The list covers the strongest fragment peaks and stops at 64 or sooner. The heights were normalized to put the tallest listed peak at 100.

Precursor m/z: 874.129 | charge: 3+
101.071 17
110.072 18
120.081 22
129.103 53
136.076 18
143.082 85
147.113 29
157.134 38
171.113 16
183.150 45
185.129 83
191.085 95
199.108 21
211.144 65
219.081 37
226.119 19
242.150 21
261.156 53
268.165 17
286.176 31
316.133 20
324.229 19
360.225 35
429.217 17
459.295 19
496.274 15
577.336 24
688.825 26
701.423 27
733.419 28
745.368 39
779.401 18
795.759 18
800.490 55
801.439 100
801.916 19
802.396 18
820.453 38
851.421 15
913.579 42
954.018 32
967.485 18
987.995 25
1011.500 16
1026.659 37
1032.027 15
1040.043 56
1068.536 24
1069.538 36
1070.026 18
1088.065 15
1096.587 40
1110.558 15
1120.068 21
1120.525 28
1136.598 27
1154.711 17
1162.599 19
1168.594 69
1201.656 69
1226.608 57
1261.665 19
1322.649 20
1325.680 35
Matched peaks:
147.113 → y1 +K
261.156 → y2 +N
360.225 → y3 +V
459.295 → y4 +V
701.423 → y6 +EL
800.490 → y7 +V
913.579 → y8 +I
1026.659 → y9 +L
1154.711 → y10 +Q
954.018 → y16²⁺
1040.043 → y18²⁺ +GD
1096.587 → y19²⁺ +I
1201.656 → y21²⁺ +PL
801.439 → y21³⁺
219.081 → b2 +SM
316.133 → b3 +P
429.217 → b4 +L
129.103 → y1-H2O
1088.065 → y19-NH3²⁺
191.085 → a2
324.229 → internal PLI
496.274 → internal PLIGD
101.071 → imm Q
110.072 → imm H
Matches:
- SMPLIGDHQDEDKQLIVELVVNK: 99%
PTMs: none
Chemical formula: C114H190N30O38S
Explained intensity: 44%
Cleavages seen: 14 of 22
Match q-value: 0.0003
Observed mass: 2619.365 Da
Residues the ladder does not order: S1-M2, G6-D7, H8-K13, E18-L19

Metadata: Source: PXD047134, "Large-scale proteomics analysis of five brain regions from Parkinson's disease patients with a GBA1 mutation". The sample comes from Homo sapiens. Experimental condition: material: brain tissue; clinical group: idiopathic Parkinson's disease. Digest: trypsin. These are HCD spectra acquired on Q Exactive HF.